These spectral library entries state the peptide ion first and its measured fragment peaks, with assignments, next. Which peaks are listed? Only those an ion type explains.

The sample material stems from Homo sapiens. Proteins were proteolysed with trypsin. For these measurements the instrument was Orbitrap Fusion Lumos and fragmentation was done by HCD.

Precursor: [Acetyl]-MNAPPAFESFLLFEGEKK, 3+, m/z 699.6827
[
1473.745|43 = y12
1327.695|60 = y11 isotope
1326.680|45 = y11
1197.654|49 = y10
1110.615|40 = y9
905.475|54 = y16 2+
870.457|999 = y15 2+ isotope
869.956|705 = y15 2+
860.948|63 = y15-H2O 2+
850.465|65 = y7
821.429|144 = y14 2+
737.380|71 = y6
590.315|42 = y5
580.306|46 = y15 3+
359.140|37 = b3
331.142|50 = a3
288.101|251 = b2
174.058|191 = b1
146.063|81 = a1
129.102|69 = y1-H2O
120.080|74 = Imm-F
]
Estimated confidence: 99%

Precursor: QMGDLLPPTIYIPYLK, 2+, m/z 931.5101
[
1602.914|47 = y14
1317.781|73 = y11
1204.696|999 = y10
1107.644|67 = y9
922.501|58 = parent-H2O 2+
796.460|37 = y6
685.391|300 = internal-PPTIYI
658.321|74 = b6
640.311|76 = b6-H2O
633.397|27 = y5
630.327|37 = a6
602.851|117 = y10 2+
572.307|122 = internal-PPTIY
545.238|78 = b5
528.212|77 = b5-NH3
527.228|48 = b5-H2O
520.312|250 = y4
517.245|24 = a5
432.154|56 = b4
417.179|47 = internal-MGDL
415.127|222 = b4-NH3
414.143|70 = b4-H2O
409.244|48 = internal-LPPT
399.224|29 = internal-GDLL
374.206|25 = internal-YIP
304.095|51 = internal-MGD
286.139|34 = internal-GDL
260.196|30 = y2
232.111|39 = a2
]
Estimated confidence: 99%

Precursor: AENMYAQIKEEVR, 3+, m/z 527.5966
[
1135.608|231 = y9
972.546|411 = y8
901.510|237 = y7
773.451|269 = y6
746.864|152 = y12-NH3 2+
690.851|899 = y11 2+
682.338|249 = y11-NH3 2+
660.367|399 = y5
633.829|439 = y10 2+
568.308|705 = y9 2+
532.273|240 = y4
486.777|464 = y8 2+
451.259|94 = y7 2+
442.748|144 = y7-NH3 2+
409.154|120 = internal-NMY
403.231|99 = y3
315.130|182 = b3
274.187|339 = y2
246.091|163 = internal-NM
218.096|188 = internal-NM-CO
201.087|568 = b2
200.103|100 = internal-AQ
175.119|207 = y1
173.092|999 = a2
136.076|231 = Imm-Y
]
Estimated confidence: 99%